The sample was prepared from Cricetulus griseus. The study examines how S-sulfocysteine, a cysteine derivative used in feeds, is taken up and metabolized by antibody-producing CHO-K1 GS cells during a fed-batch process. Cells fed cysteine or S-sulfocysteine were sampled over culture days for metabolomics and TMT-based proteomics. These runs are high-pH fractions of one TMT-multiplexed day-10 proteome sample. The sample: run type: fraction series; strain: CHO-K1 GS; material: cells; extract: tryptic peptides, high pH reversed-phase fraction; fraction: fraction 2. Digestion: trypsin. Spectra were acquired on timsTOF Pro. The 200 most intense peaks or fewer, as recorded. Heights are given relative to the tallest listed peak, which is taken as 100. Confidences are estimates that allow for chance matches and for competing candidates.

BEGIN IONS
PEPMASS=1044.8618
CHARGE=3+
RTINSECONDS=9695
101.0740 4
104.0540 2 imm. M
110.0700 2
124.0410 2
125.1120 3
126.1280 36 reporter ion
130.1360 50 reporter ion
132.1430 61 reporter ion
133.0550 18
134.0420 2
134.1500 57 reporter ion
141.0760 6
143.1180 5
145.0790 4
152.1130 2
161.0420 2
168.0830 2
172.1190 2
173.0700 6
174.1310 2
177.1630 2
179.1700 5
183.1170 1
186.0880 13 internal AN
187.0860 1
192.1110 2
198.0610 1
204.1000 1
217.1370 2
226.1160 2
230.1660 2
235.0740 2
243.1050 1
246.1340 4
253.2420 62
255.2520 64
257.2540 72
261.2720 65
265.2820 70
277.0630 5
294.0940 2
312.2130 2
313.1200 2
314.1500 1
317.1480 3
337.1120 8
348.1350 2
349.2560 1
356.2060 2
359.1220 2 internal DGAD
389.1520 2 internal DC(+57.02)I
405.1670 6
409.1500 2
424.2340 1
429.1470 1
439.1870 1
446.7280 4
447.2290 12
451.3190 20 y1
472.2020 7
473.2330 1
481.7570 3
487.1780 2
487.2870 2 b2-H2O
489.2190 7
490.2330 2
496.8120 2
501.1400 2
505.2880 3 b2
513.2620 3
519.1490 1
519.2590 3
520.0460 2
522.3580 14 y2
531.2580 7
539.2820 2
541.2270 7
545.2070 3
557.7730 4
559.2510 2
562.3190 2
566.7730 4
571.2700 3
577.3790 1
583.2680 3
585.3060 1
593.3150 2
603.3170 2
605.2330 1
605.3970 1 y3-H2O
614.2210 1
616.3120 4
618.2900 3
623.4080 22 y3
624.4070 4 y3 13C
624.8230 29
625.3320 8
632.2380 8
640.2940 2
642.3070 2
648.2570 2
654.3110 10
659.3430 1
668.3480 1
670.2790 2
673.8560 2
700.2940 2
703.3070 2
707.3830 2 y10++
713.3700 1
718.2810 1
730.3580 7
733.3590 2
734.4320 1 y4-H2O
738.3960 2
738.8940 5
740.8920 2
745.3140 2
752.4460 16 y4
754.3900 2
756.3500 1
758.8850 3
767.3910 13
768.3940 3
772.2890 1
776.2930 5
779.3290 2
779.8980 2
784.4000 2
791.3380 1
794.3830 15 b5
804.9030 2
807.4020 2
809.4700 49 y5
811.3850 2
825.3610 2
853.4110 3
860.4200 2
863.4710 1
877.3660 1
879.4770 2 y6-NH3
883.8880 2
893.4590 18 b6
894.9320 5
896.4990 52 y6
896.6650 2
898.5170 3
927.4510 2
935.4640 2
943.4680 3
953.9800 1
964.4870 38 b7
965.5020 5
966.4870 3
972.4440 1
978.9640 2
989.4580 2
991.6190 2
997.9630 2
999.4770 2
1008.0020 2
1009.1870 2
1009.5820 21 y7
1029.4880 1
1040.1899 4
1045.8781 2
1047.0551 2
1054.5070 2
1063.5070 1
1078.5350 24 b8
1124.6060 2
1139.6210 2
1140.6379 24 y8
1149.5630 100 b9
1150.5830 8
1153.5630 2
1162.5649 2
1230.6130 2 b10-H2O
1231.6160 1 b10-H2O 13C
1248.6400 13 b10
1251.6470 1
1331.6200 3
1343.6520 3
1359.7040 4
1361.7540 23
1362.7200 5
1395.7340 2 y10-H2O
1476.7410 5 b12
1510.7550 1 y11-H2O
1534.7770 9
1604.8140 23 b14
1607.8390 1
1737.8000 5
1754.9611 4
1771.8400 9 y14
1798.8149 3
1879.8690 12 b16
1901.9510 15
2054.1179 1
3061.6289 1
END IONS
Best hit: (+304.21)-AESSDVANAVLDGADC(+57.02)IMLSGETAK(+304.21)
Match confidence: very strong, 99%
Other candidates: none
PTMs: a TMTpro tag on the N-terminus, carbamidomethylation on C16 and a TMTpro tag on K25
Molecular formula: C118[13C]14H220N30[15N]4O48S2
Calculated monoisotopic mass: 3131.5612 Da
Error: +0.8 ppm
Backbone bonds with an ion: 20 of 24
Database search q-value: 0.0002
Precursor neutral mass: 3131.564 Da